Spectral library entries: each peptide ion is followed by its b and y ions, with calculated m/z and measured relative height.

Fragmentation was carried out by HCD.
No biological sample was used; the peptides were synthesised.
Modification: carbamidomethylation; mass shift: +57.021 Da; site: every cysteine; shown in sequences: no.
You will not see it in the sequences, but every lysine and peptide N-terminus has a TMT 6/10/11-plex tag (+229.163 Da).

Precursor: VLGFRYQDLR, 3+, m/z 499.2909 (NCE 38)
(175.12, 19) "y1"
(288.20, 100) "y2"
(329.24, 9) "b1"
(401.76, 6) "b5++"
(403.23, 2) "y3"
(442.32, 5) "b2"
(483.29, 2) "b6++"
(531.29, 3) "y4"
(547.32, 6) "b7++"
(584.32, 2) "y9++"
(604.83, 85) "b8++"
(646.41, 4) "b4"
(661.38, 2) "b9++"
(694.35, 7) "y5"
(1054.54, 3) "y8"

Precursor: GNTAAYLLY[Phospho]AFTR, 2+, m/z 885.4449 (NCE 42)
(175.12, 70) "y1"
(276.17, 22) "y2"
(287.19, 31) "b1"
(401.23, 33) "b2"
(423.24, 13) "y3"
(494.27, 19) "y4"
(502.28, 36) "b3"
(573.32, 44) "b4"
(644.36, 100) "b5"
(737.30, 9) "y5"
(807.42, 85) "b6"
(850.39, 10) "y6"
(920.50, 52) "b7"
(963.47, 12) "y7"
(1033.59, 14) "b8"
(1126.53, 11) "y8"
(1197.57, 10) "y9"
(1268.61, 7) "y10"
(1276.62, 5) "b9"
(1369.66, 4) "y11"

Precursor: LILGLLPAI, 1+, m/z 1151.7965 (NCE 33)
(300.19, 7) "y3"
(343.25, 34) "b1"
(413.28, 2) "y4"
(456.34, 35) "b2"
(569.42, 25) "b3"
(626.44, 60) "b4"
(739.53, 100) "b5"
(852.61, 70) "b6"
(1020.70, 6) "b8"

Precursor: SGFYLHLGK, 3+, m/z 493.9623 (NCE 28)
(342.22, 41) "y4++"
(376.28, 6) "y1"
(398.77, 3) "y5++"
(433.30, 100) "y2"
(467.75, 72) "b6++"
(521.29, 13) "b3"
(524.29, 18) "b7++"
(546.38, 79) "y3"
(552.81, 2) "b8++"
(683.44, 12) "y4"
(684.36, 36) "b4"
(797.44, 71) "b5"
(934.50, 2) "b6"

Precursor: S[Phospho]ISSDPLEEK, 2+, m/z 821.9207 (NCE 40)
(376.28, 54) "y1"
(397.17, 20) "b1"
(422.75, 2) "y5++"
(505.32, 41) "y2"
(634.36, 27) "y3"
(747.45, 7) "y4"
(799.34, 7) "b5"
(844.50, 100) "y5"
(959.52, 4) "y6"
(1046.56, 3) "y7"
(1133.59, 5) "y8"
(1246.67, 2) "y9"

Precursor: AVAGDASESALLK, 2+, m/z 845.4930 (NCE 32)
(301.21, 73) "b1"
(376.28, 88) "y1"
(400.28, 76) "b2"
(471.31, 47) "b3"
(489.36, 51) "y2"
(528.33, 14) "b4"
(602.44, 28) "y3"
(643.36, 100) "b5"
(673.48, 16) "y4"
(714.40, 24) "b6"
(760.51, 33) "y5"
(801.43, 15) "b7"
(889.56, 12) "y6"
(930.47, 24) "b8"
(976.59, 20) "y7"
(1017.51, 16) "b9"
(1047.62, 55) "y8"
(1088.54, 28) "b10"
(1162.65, 9) "y9"
(1201.63, 34) "b11"
(1219.67, 29) "y10"
(1290.71, 40) "y11"
(1314.71, 22) "b12"
(1389.78, 22) "y12"

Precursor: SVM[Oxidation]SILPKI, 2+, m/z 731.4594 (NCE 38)
(317.20, 28) "b1"
(416.27, 20) "b2"
(489.36, 4) "y2"
(563.31, 6) "b3"
(586.41, 100) "y3"
(650.34, 8) "b4"
(665.91, 5) "b8++"
(763.42, 13) "b5"
(876.51, 16) "b6"
(899.61, 10) "y6"
(1046.65, 2) "y7"

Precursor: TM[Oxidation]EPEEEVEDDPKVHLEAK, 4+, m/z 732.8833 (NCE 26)
(345.22, 1) "y4++"
(376.28, 5) "y1"
(413.75, 13) "y5++"
(447.31, 12) "y2"
(460.63, 100) "y8+++"
(463.29, 2) "y6++"
(478.25, 2) "b2"
(498.97, 24) "y9+++"
(537.32, 6) "y10+++"
(576.36, 26) "y3"
(580.33, 5) "y11+++"
(607.30, 20) "b3"
(613.35, 13) "y12+++"
(641.92, 2) "y7++"
(656.37, 8) "y13+++"
(689.44, 24) "y4"
(690.44, 42) "y8++"
(699.38, 7) "y14+++"
(704.35, 2) "b4"
(747.36, 34) "b15+++"
(747.96, 7) "y9++"
(774.75, 8) "y16+++"
(785.06, 21) "b16+++"
(805.47, 22) "y10++"
(826.50, 6) "y5"
(828.07, 14) "b17+++"
(833.39, 12) "b5"
(851.75, 3) "b18+++"
(869.99, 42) "y11++"
(919.52, 15) "y12++"
(962.43, 9) "b6"
(984.05, 6) "y13++"
(1002.48, 3) "b13++"
(1048.57, 3) "y14++"
(1052.01, 11) "b14++"
(1091.48, 17) "b7"
(1120.54, 2) "b15++"
(1190.54, 3) "b8"
(1319.59, 1) "b9"
(1434.61, 5) "b10"
(1549.64, 13) "b11"

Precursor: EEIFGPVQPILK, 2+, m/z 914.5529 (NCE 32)
(359.21, 21) "b1"
(376.28, 65) "y1"
(488.26, 63) "b2"
(489.36, 35) "y2"
(512.34, 1) "y7++"
(601.34, 62) "b3"
(602.44, 3) "y3"
(699.50, 100) "y4"
(748.41, 57) "b4"
(805.43, 45) "b5"
(827.56, 18) "y5"
(902.48, 3) "b6"
(926.62, 3) "y6"
(1001.55, 22) "b7"
(1023.68, 27) "y7"
(1080.70, 38) "y8"
(1129.61, 41) "b8"
(1227.77, 27) "y9"
(1339.75, 10) "b10"
(1340.85, 10) "y10"
(1452.83, 10) "b11"
(1469.89, 6) "y11"